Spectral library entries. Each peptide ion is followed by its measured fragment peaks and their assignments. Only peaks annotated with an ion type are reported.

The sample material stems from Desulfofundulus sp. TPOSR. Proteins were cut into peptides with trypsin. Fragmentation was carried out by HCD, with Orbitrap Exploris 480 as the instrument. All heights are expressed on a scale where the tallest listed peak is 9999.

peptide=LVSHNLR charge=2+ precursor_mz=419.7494
  Masse 626.34 Int. 9999 "y5"
  Masse 185.17 Int. 4338 "a2"
  Masse 313.67 Int. 2995 "y5^2"
  Masse 410.74 Int. 1813 "prec-18^2"
  Masse 363.21 Int. 1555 "y6^2"
  Masse 725.41 Int. 1545 "y6"
  Masse 402.25 Int. 1539 "y3"
  Masse 539.31 Int. 1522 "y4"
  Masse 270.16 Int. 1186 "y4^2"
  Masse 213.16 Int. 945 "b2"
  Masse 110.07 Int. 753 "immonium H"
  Masse 175.12 Int. 679 "y1"
  Masse 225.10 Int. 643 "int SH"
  Masse 609.32 Int. 550 "y5-17"
  Masse 608.33 Int. 366 "y5-18"
  Masse 385.22 Int. 297 "y3-17"
Conf.: 95%